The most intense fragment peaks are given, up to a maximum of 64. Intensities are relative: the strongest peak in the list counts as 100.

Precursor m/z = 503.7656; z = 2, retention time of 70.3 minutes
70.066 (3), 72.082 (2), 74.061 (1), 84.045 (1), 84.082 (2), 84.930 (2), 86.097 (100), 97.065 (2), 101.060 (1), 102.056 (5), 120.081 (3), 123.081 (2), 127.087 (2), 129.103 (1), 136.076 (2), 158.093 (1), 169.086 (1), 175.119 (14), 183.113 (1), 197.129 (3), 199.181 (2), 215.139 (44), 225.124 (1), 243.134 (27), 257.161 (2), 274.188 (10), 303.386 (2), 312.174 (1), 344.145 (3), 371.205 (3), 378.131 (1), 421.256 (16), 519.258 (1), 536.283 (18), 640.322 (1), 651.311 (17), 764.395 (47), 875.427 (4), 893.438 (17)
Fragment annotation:
imm V	72.082
imm E-H2O	84.045
imm L/I	86.097
imm E	102.056
imm F	120.081
y1-NH3	158.093
y1	175.119
a2	215.139
b2-H2O	225.124
b2	243.134
y2-NH3	257.161
y2	274.188
LDD internal	344.145
DDF internal	378.131
y3	421.256
y4-NH3	519.258
y4	536.283
y5	651.311
y6	764.395
y7-H2O	875.427
y7	893.438
Best hit: IELDDFVR (99%)
Formula: C45H71N11O15 | Calculated mass: 1005.5131 Da | Error: +3.5 ppm | Matched intensity: 91% | Cleavages seen: 7 of 7 | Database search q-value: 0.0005 | Stretches of unproven order: none

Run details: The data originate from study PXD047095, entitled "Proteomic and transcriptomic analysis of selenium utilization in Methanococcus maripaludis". The sample originates from Methanococcus maripaludis. Sample conditions: strain: JJ (DSM 2067); genome: CP026606; material: cells; medium: McSe medium. The protease here was trypsin. Measured on Q Exactive (HCD).